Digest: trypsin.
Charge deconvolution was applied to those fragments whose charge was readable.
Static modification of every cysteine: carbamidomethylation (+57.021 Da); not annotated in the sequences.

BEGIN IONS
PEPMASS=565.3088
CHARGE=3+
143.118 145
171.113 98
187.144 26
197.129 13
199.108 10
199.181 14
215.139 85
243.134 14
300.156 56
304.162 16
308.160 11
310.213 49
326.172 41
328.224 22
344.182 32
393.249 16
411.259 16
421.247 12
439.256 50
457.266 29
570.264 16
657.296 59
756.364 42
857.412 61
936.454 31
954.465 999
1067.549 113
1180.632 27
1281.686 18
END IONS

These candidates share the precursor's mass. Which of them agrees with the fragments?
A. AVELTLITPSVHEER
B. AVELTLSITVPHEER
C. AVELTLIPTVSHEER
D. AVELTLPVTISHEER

Best fit: C
The matched b and y ions number 9 for A, 7 for B, 11 for C and 8 for D.

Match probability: 99%
Annotated peaks: 954.465 -> y8, 143.118 -> a2, 1067.549 -> y9, 171.113 -> b2, 215.139 -> int LT, 857.412 -> y7, 657.296 -> y5, 300.156 -> b3, 310.213 -> int LTL-H2O, 756.364 -> y6, 326.172 -> int ELT-H2O, 344.182 -> int ELT, 936.454 -> y8-H2O, 457.266 -> int ELTL, 1180.632 -> y10, 187.144 -> int LT-CO, 328.224 -> int LTL, 1281.686 -> y11, 304.162 -> y2, 411.259 -> int IPTV, 570.264 -> y4, 243.134 -> int EL, 197.129 -> int LT-H2O, 199.108 -> int PT